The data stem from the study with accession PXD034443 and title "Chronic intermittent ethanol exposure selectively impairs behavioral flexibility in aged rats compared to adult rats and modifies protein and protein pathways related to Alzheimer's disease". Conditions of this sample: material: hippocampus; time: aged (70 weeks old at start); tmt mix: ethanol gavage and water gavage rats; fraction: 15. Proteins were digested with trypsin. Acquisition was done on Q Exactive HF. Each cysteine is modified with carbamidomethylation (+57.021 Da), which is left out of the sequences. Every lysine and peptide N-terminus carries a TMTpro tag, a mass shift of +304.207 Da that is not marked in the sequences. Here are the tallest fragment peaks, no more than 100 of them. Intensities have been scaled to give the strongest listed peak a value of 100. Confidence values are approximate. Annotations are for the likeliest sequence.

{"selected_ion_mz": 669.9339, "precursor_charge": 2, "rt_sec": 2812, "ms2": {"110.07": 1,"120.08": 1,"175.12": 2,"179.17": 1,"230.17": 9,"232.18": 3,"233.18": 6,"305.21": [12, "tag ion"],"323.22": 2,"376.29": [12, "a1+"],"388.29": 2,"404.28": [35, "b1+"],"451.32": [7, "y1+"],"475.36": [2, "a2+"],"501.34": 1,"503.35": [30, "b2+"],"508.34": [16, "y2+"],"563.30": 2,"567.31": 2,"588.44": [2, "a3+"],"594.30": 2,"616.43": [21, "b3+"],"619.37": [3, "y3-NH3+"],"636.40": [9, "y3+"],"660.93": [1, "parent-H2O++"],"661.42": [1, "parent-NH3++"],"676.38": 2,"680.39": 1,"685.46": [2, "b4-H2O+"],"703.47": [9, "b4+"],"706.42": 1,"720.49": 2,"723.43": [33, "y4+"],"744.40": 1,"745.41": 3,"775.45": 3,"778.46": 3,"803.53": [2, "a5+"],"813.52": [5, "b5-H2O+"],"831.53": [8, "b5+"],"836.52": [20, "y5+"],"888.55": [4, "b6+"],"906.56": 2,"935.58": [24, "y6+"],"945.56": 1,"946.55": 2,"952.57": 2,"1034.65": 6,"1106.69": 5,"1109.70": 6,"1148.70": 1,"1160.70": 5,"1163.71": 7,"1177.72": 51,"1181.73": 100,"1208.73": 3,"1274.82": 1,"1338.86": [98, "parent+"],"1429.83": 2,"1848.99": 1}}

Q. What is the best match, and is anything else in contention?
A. VVISQGK (prob. 99%)

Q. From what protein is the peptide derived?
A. Dihydropyrimidinase-related protein 1 (Crmp1, Q62950), residues 445 to 451 (other genes whose proteins hold it: 1).

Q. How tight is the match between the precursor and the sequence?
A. Error +0.3 ppm vs. calculated m/z 669.9337.